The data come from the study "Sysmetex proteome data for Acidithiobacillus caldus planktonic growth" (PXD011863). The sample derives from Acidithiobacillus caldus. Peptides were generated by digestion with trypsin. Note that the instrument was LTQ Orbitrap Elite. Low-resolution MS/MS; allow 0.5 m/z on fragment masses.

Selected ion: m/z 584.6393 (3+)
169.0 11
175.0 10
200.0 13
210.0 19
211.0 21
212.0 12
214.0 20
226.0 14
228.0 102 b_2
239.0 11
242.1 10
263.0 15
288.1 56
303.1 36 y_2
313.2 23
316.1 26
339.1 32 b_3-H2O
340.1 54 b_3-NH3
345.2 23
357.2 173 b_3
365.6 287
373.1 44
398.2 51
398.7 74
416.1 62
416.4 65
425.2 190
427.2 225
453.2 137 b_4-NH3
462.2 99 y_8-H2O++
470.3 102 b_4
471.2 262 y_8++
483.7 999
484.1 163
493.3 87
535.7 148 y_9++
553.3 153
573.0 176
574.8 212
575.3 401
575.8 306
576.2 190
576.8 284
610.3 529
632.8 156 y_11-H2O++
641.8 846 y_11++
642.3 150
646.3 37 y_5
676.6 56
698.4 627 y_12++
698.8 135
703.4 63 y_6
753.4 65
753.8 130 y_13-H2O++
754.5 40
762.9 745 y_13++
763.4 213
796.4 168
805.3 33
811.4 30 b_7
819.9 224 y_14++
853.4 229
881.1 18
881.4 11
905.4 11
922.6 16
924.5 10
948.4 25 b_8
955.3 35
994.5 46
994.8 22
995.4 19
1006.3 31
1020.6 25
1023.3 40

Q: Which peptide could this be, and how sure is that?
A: LNEILVEHTGQSQQR (secure, 99%)

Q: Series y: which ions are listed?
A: y2, y5, y6, y8, y9, y11, y12, y13 and y14.

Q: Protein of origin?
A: ATP-dependent Clp protease proteolytic subunit (clpP, A0A1E7YVN8), residues 165 to 179.